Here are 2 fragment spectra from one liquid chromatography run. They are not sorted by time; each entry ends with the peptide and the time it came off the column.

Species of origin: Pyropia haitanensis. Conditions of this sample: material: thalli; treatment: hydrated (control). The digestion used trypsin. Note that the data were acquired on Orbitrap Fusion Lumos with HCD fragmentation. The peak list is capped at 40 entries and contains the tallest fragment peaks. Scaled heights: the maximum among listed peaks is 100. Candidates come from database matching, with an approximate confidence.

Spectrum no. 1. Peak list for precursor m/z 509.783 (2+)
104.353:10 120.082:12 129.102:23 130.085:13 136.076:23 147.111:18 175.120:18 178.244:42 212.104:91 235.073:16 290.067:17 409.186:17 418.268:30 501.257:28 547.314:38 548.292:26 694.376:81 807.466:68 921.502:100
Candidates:
#1 PNIFETGIK (99%)
Peak assignments:
m/z 120.08: imm(F)
m/z 129.10: y1-H2O
m/z 130.09: y1-NH3
m/z 147.11: y1
m/z 212.10: b2
m/z 418.27: y4
m/z 547.31: y5
m/z 694.38: y6
m/z 807.47: y7
m/z 921.50: y8
RT (min): 35.5

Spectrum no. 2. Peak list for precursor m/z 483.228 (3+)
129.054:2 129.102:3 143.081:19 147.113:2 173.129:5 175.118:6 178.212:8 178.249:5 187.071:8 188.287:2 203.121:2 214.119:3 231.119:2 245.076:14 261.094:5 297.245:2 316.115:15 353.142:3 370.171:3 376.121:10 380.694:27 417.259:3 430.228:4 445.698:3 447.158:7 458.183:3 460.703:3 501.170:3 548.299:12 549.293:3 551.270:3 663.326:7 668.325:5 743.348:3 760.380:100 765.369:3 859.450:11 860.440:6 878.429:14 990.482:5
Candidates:
#1 AAADEMVPDMNKR (99%)
Peak assignments:
m/z 143.08: b2
m/z 175.12: y1
m/z 187.07: int. AD
m/z 214.12: b3
m/z 245.08: int. DE
m/z 316.12: int. ADE
m/z 376.12: int. DEM
m/z 380.69: y6++
m/z 417.26: y3
m/z 430.23: y7++
m/z 447.16: int. ADEM
m/z 458.18: b5
m/z 548.30: y4
m/z 551.27: y9-H2O++
m/z 663.33: y5
m/z 743.35: y6-NH3
m/z 760.38: y6
m/z 859.45: y7
m/z 990.48: y8
RT (min): 18.8